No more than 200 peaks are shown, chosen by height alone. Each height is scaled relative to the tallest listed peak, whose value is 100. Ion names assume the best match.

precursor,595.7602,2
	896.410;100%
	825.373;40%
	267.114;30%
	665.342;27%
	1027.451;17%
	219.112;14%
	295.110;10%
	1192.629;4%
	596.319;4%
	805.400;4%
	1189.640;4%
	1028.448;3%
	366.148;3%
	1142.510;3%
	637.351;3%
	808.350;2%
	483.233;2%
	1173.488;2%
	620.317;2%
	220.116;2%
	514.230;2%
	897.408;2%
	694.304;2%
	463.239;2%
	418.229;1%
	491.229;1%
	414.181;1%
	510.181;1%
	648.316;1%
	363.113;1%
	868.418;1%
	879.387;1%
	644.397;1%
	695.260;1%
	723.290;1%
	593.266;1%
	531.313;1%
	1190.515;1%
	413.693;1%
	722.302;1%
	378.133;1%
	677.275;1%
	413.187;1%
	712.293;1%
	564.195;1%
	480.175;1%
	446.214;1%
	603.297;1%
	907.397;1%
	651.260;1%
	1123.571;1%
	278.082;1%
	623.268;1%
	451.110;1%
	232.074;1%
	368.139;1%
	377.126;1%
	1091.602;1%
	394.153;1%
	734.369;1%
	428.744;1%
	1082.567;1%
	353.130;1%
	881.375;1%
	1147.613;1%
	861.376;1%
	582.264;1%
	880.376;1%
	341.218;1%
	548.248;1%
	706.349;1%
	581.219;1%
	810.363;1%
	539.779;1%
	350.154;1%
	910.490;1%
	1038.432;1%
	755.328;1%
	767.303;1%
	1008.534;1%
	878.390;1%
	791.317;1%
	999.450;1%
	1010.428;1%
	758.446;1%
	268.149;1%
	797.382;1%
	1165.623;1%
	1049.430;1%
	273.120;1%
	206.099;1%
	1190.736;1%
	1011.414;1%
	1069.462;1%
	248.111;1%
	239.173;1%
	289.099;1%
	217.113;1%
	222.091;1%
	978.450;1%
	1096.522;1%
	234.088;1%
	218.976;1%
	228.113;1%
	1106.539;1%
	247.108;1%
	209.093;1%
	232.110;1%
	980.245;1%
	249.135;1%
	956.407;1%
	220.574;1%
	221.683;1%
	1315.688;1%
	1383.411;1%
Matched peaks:
y4: 363.11
y9: 896.41
y10 +M: 1027.45
b2 +YM: 295.11
b6: 665.34
y9-H2O: 878.39
a2: 267.11
prec: 1190.52
y9 iso1: 897.41
y10 iso1: 1028.45
Possible sequences:
* YMIGVTYGGDD - 0.35
Observed mass: 1189.506 Da

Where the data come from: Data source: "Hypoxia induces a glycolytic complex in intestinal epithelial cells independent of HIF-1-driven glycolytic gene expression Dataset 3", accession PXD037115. Sample from Homo sapiens. The study asks how hypoxia promotes glycolysis beyond HIF-1-driven transcription of glycolytic enzymes. Rate-limiting glycolytic enzymes were immunoprecipitated from Caco-2 intestinal epithelial cells kept in normoxia or hypoxia (1% O2), and their interactomes were analysed by mass spectrometry. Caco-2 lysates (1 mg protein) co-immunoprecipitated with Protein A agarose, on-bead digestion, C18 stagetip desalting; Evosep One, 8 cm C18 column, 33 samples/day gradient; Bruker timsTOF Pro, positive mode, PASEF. Recorded for this sample: strain: Caco-2; material: cells. Proteins were digested with trypsin. Fragment peaks have been charge-reduced to 1+ wherever their charge could be determined.